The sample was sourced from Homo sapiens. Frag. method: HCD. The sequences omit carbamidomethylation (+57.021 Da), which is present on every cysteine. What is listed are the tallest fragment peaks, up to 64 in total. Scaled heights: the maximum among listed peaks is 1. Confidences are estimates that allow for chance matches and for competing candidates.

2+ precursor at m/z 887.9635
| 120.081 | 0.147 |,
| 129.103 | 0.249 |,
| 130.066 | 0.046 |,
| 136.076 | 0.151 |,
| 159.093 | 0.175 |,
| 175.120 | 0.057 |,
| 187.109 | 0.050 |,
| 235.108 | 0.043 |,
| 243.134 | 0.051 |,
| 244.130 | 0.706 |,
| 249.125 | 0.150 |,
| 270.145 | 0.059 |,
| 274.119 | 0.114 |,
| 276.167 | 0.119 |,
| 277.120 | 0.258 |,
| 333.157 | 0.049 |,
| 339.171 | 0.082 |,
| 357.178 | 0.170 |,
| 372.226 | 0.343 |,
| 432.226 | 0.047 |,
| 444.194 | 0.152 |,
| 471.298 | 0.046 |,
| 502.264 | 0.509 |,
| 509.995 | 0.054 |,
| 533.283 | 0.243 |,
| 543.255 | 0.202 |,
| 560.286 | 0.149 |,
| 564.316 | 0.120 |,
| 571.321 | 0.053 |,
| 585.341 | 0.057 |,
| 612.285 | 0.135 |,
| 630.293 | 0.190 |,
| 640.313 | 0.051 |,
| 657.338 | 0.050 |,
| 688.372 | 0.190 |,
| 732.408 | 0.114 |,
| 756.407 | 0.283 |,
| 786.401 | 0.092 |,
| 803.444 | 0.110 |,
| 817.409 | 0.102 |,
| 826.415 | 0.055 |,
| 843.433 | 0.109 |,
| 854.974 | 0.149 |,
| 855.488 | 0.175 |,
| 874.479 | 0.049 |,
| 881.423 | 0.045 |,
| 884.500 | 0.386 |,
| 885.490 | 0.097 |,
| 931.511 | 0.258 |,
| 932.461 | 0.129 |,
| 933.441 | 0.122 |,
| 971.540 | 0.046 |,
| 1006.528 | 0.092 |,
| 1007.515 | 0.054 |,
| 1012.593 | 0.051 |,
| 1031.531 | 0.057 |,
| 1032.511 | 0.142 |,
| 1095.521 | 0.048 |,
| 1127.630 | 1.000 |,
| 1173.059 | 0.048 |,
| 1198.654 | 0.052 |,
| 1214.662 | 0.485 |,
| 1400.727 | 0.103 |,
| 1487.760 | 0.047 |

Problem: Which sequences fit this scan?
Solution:
1. VSTSWSPVGAAFNVKPQ	0.99

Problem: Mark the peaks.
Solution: immonium F at 120.08, immonium W at 159.09, b2 at 187.11, y2 at 244.13, b3-H2O at 270.15, internal-SW at 274.12, internal-AFN at 333.16, b4-H2O at 357.18, y3 at 372.23, internal-AFNV at 432.23, y4 at 471.30, b5-H2O at 543.26, y11²⁺ at 564.32, y5 at 585.34, b6-H2O at 630.29, y6 at 732.41, y15-NH3²⁺ at 786.40, y7 at 803.44, b8-H2O at 826.42, y8 at 874.48, y9 at 931.51, y11 at 1127.63, y12 at 1214.66, y13 at 1400.73, y14 at 1487.76